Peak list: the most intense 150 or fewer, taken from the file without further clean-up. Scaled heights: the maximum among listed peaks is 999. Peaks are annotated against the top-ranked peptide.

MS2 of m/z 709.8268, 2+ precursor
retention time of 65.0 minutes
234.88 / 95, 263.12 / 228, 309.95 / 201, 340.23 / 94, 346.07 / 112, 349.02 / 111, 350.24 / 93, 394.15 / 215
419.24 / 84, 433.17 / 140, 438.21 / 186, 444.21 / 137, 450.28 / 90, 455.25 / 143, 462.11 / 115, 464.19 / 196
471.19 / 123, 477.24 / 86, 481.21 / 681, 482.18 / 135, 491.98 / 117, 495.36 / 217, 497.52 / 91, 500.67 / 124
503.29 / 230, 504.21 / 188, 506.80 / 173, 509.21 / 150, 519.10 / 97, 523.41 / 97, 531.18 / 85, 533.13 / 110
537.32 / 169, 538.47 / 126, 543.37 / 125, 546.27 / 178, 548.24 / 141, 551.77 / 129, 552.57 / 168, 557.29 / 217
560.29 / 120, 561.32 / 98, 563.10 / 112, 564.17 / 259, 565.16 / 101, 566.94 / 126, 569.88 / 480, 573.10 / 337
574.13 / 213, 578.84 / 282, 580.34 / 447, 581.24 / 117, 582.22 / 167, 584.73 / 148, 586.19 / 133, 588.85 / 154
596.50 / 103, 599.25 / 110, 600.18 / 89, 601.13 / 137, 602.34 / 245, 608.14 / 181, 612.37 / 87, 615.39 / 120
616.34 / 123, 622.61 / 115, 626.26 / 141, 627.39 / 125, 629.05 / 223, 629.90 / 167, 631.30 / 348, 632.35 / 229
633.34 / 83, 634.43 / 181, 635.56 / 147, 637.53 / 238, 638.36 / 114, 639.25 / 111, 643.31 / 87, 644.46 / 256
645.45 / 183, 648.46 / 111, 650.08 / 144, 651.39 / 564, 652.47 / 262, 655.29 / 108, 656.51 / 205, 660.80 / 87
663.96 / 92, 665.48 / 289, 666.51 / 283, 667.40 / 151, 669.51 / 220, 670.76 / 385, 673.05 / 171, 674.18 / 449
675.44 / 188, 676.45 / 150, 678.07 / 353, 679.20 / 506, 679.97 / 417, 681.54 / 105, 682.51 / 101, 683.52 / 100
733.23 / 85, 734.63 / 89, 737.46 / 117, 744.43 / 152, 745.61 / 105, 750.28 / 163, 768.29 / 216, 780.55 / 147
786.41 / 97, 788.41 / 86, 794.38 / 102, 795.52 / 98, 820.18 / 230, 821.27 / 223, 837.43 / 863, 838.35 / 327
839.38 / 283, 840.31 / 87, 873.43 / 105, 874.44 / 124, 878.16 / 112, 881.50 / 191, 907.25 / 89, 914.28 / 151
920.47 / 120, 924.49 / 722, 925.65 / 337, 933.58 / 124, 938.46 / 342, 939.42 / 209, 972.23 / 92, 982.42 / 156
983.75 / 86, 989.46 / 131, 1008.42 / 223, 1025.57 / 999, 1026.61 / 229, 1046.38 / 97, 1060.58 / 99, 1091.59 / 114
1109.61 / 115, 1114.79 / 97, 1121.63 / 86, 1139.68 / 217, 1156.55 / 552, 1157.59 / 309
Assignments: y3 +K(+43.01)YK (481.21), y4 +V (580.34), y5 +A (651.39), y7 +GE (837.43), y8 +S (924.49), y9 +T (1025.57), y10 +M (1156.55), b2 +MM (263.12), b3 +M (394.15), b5 +TS (582.22), b7 +GE (768.29), b9 +AV (938.46), b5-H2O (564.17), b7-H2O (750.28), y3 M+1 (482.18), b5-H2O M+1 (565.16), y4 M+1 (581.24), y5 M+1 (652.47), y7 M+1 (838.35), y8 M+1 (925.65), b9 M+1 (939.42), y9 M+1 (1026.61), y10 M+1 (1157.59)
Assignment: MMMTSGEAVK(+43.01)YK (90%)
Modifications: carbamylation on K10
Elemental formula: C59H99N15O19S3
Share of listed intensity explained: 30%
Bonds covered: 7 of 11

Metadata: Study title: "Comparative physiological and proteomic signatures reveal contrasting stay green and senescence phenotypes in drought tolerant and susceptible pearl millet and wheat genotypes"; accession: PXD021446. Species listed for the study: Triticum aestivum and [Pennisetum] glaucum subsp. monodii. Comparative physiological and proteomic study of drought stress responses in drought-tolerant and susceptible genotypes of pearl millet (843-22B, ICTP8203) and wheat (White Fife, TRI 5630). Roots, leaves and seeds were collected from well-watered control and drought-stressed plants with four biological replicates per condition to define stay-green and senescence proteome signatures. Proteins were digested with trypsin. Fragment spectra were generated by CID and measured on LTQ Orbitrap Elite. Fragment masses are of low resolution, good to about 0.5 m/z.